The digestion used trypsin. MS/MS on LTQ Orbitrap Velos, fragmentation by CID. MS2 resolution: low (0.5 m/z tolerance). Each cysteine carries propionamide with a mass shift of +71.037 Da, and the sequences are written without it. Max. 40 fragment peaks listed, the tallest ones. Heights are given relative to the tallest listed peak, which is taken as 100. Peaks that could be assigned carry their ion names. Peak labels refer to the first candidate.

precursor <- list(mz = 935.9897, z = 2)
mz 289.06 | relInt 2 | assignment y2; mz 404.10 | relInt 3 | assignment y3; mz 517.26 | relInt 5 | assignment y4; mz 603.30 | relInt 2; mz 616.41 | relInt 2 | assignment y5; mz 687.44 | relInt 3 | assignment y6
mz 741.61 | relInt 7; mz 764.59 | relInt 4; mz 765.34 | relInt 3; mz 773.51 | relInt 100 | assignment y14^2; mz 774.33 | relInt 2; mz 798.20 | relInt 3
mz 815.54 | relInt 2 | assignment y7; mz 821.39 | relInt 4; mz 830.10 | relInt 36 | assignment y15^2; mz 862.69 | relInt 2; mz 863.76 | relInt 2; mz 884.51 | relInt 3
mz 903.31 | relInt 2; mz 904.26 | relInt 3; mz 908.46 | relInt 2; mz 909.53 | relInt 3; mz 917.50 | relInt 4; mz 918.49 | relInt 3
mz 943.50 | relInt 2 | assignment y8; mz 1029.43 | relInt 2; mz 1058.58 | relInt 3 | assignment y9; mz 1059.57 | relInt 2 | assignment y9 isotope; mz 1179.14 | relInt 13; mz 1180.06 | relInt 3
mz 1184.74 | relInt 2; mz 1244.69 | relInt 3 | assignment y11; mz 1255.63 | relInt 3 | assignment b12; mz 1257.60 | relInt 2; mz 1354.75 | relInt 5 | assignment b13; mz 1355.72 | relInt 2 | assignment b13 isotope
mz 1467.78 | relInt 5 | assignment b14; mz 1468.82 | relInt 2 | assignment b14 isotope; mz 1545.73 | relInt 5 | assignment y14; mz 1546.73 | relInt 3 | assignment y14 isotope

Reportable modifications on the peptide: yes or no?
Yes. What should be reported: oxidation on M6.

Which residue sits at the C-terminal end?
Arginine, symbol R.

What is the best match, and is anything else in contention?
- IVLPGM(ox)SVDQQAVIDNR (0.99)